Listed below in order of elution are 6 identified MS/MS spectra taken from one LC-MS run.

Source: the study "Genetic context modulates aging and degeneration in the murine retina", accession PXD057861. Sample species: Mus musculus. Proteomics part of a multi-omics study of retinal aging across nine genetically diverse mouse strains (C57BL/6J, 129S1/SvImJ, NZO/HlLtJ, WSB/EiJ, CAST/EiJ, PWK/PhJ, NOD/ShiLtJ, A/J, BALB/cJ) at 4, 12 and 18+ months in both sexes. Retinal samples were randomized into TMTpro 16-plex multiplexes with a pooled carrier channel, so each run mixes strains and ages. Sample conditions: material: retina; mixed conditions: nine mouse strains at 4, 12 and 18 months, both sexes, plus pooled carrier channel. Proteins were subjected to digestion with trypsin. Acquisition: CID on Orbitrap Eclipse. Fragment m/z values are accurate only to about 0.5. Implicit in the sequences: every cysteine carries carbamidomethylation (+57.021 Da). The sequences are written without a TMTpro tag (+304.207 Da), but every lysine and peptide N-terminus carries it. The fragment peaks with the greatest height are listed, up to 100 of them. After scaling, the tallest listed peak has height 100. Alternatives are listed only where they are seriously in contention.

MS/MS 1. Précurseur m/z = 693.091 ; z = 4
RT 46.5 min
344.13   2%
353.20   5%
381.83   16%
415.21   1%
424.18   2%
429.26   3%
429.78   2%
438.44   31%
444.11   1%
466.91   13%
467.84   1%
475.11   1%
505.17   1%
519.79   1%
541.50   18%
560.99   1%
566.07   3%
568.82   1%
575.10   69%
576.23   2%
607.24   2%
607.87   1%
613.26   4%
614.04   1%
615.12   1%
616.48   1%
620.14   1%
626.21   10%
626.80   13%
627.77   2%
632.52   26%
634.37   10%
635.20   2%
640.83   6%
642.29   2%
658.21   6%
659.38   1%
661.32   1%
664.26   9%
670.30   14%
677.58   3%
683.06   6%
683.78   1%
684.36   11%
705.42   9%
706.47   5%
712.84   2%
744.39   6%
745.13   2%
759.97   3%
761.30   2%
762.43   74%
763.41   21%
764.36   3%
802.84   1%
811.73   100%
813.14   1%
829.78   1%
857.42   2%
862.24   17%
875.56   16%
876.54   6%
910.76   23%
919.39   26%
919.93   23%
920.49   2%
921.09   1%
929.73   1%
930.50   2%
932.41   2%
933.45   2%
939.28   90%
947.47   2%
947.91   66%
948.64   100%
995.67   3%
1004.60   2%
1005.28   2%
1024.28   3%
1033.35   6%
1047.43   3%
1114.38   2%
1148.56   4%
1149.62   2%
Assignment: AEEAGIGDTPNQEDQAAGHVTQAR
Certainty: confident
Peak annotations:
- 381.83: b5^2
- 438.44: b6^2
- 466.91: b7^2
- 541.50: y15^3
- 575.10: y16^3 or b9^2
- 632.52: y18^3
- 634.37: b3
- 635.20: b3 isotope
- 670.30: y19^3
- 705.42: b4
- 706.47: b4 isotope
- 762.43: b5
- 763.41: b5 isotope
- 811.73: y15^2
- 862.24: y16^2
- 875.56: b6
- 876.54: b6 isotope
- 919.39: y17^2
- 930.50: b15^2
- 947.91: y18^2
- 1004.60: y19^2
- 1047.43: b8

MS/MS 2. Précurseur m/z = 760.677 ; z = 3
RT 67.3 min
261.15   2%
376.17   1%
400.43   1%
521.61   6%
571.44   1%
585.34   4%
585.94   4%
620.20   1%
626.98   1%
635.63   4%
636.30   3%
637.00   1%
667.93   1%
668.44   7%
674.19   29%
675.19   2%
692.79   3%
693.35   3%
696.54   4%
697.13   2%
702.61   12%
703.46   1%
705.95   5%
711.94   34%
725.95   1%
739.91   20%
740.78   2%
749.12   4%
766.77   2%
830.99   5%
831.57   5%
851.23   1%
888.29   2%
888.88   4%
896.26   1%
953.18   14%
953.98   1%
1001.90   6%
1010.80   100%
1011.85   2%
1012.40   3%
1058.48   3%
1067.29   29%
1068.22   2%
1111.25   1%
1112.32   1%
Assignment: EIHDLEQTNM[+15.9949]EDEDIE
Certainty: confident
Peak annotations:
- 585.34: b7^2
- 692.79: b9^2
- 711.94: b15^3
- 749.12: y6
- 830.99: b11^2
- 953.18: b13^2
- 1010.80: b14^2
- 1067.29: b15^2

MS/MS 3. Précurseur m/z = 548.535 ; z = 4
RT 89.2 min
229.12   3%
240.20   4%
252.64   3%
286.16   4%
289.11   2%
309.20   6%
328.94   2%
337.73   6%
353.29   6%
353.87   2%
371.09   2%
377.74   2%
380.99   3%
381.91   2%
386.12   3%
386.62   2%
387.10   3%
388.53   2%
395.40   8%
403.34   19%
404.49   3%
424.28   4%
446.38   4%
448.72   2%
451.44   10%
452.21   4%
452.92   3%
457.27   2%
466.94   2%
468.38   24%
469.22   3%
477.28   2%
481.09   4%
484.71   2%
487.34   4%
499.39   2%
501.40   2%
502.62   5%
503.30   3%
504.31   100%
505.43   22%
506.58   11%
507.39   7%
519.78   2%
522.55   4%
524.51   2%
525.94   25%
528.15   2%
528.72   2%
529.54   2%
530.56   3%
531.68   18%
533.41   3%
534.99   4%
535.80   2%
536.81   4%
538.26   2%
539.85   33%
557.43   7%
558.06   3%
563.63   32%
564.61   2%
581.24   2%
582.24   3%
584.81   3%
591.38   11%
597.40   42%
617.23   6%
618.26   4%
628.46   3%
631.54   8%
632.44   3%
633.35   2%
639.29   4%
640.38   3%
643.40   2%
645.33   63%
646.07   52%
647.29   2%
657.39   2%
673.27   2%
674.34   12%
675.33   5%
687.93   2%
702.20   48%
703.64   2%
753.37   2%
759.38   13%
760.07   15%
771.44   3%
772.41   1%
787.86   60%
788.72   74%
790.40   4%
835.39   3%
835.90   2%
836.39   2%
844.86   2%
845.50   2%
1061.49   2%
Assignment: FHEEITPMLDGITNNR
Certainty: confident
Peak annotations:
- 289.11: y2
- 395.40: y7^2
- 403.34: y3
- 404.49: y3 isotope
- 504.31: y4
- 505.43: y4 isotope
- 531.68: b6^2
- 617.23: y5
- 645.33: b8^2
- 674.34: y6
- 675.33: y6 isotope
- 702.20: b9^2
- 759.38: b10^2
- 771.44: y7-18
- 772.41: y7-18 isotope
- 787.86: b11^2
- 1061.49: b6

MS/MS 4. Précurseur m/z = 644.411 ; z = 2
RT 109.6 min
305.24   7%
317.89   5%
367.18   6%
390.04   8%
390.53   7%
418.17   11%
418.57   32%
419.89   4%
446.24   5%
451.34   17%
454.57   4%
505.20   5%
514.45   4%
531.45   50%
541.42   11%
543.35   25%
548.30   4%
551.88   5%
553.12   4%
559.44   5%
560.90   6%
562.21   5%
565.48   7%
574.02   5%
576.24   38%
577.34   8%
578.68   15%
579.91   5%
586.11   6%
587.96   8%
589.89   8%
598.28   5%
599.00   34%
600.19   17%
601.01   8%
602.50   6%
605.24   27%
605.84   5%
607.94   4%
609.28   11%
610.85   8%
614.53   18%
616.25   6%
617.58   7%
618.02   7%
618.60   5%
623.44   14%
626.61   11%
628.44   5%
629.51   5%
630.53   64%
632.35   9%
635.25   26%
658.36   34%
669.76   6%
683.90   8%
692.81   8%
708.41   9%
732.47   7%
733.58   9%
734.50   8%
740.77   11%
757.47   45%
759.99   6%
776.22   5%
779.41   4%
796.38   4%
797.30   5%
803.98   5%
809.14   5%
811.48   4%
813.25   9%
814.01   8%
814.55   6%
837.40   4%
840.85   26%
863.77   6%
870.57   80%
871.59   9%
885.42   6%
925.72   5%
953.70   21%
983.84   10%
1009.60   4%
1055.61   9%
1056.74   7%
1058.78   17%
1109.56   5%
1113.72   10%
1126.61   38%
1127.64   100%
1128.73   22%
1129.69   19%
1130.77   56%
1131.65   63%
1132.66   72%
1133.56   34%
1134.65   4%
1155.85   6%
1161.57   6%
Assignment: LIVPLLCR
Certainty: confident
Peak annotations:
- 531.45: b2
- 543.35: y4-18
- 602.50: a3
- 630.53: b3
- 658.36: y5
- 757.47: y6
- 870.57: y7
- 871.59: y7 isotope
- 925.72: a6
- 953.70: b6
- 1113.72: b7

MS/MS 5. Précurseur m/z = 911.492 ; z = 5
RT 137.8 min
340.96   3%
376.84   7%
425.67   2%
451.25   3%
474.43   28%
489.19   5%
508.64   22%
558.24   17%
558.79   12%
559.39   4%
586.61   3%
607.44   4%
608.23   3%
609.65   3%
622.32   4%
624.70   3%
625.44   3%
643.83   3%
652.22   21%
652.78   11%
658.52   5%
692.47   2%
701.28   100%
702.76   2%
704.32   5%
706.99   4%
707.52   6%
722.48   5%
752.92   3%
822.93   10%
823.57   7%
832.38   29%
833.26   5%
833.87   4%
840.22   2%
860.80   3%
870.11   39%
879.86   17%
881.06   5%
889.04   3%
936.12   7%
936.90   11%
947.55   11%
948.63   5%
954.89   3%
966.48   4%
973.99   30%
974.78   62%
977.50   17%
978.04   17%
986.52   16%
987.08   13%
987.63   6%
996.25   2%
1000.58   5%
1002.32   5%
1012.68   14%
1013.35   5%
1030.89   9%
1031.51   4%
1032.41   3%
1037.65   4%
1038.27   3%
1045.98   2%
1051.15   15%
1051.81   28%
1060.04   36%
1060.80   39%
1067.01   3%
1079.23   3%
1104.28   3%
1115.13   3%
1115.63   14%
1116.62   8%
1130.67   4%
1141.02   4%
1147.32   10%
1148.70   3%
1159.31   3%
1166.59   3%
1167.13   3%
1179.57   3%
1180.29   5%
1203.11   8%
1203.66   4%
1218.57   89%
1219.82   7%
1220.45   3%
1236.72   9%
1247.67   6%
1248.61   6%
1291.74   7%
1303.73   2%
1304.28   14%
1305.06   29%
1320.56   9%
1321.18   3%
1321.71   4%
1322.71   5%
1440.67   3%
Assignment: KLGDNTYPFLLTFPDYLPCSVM[+15.9949]LQPAPQDVGK
Certainty: confident
Peak annotations:
- 451.25: y1
- 474.43: y6^2
- 558.24: y8^2
- 607.44: y3
- 701.28: b7^2
- 722.48: y4
- 822.93: b9^2
- 879.86: b10^2 or a3
- 947.55: y6
- 948.63: y6 isotope
- 973.99: y15^2
- 986.52: b12^2
- 1000.58: y7-18
- 1030.89: y16^2
- 1060.04: b13^2
- 1115.63: y8
- 1116.62: y8 isotope
- 1218.57: y19^2
- 1247.67: b16^2
- 1291.74: y20^2
- 1304.28: b17^2

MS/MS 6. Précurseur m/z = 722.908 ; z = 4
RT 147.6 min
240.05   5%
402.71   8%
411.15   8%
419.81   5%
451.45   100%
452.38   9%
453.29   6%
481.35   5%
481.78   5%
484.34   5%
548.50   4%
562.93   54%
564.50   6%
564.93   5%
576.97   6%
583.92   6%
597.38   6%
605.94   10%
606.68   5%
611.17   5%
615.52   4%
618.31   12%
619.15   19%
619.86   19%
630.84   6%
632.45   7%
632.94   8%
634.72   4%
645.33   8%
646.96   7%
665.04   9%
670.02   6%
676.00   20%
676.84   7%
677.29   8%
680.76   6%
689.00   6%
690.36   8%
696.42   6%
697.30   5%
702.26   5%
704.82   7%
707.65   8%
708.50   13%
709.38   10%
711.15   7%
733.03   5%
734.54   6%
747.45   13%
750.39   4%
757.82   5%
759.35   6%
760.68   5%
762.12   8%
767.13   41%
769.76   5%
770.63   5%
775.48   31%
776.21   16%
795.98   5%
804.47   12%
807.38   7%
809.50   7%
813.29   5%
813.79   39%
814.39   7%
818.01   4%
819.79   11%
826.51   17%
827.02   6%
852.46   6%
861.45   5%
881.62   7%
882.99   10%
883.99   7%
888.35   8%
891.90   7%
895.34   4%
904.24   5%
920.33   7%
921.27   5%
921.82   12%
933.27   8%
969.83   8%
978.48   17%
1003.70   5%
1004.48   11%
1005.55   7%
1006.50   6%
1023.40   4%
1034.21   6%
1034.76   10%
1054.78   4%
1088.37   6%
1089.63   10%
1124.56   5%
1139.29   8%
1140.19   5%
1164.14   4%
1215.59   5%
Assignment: TTGSTENEILTVQYLLEQIK
Certainty: probable
Peak annotations:
- 451.45: y1
- 452.38: y1 isotope
- 562.93: b8^2
- 605.94: y7^2
- 676.00: b10^2
- 767.13: b12-18^2
- 775.48: b12^2
- 804.47: y4-17
- 826.51: y11^2
- 882.99: y12^2
- 921.82: b14^2
- 978.48: b7-17 or b15^2
- 1004.48: y14^2
- 1034.76: b16^2
- 1124.56: b8